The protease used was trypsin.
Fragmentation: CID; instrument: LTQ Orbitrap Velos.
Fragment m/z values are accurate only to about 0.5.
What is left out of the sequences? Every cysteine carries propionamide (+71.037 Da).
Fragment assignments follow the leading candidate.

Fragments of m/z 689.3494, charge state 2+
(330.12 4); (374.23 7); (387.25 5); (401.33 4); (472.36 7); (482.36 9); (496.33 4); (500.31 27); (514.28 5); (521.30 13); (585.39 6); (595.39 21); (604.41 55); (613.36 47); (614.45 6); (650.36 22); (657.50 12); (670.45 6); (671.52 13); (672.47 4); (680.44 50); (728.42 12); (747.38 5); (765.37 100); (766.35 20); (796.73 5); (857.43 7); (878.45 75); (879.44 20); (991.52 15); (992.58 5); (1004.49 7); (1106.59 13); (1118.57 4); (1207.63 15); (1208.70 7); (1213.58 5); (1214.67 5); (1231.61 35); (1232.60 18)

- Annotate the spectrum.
  y3 +NIK: 374.23
y4 +M[Oxidation]: 521.30
y5 +E: 650.36
y6 +D: 765.37
y7 +L: 878.45
y8 +L: 991.52
y8(2+): 496.33
y9 +D: 1106.59
y10 +T: 1207.63
y10(2+): 604.41
b4: 387.25
b5 +L: 500.31
b6 +L: 613.36
b7 +D: 728.42
b8 +E: 857.43
b9 +M[Oxidation]: 1004.49
b10 +N: 1118.57
b11 +I: 1231.61
y6-H2O: 747.38
b5-H2O: 482.36
b6-H2O: 595.39
b11-H2O: 1213.58
a5: 472.36
a6: 585.39
parent-H2O(2+): 680.44
b6 iso1: 614.45
y6 iso1: 766.35
y7 iso1: 879.44
y8 iso1: 992.58
y10 iso1: 1208.70
b11 iso1: 1232.60

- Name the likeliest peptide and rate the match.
  1. AVTDLLDEM[Oxidation]NIK [99%]

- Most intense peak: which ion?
  Assignment for m/z 765.37: y6, i.e. the last 6 residues (DEMNIK), charge 1+.

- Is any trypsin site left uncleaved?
  No.

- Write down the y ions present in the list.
  y3, y4, y5, y6, y7, y8, y9 and y10.

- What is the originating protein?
  Aldehyde-alcohol dehydrogenase (adhE1, Q184F6), residues 502 to 513.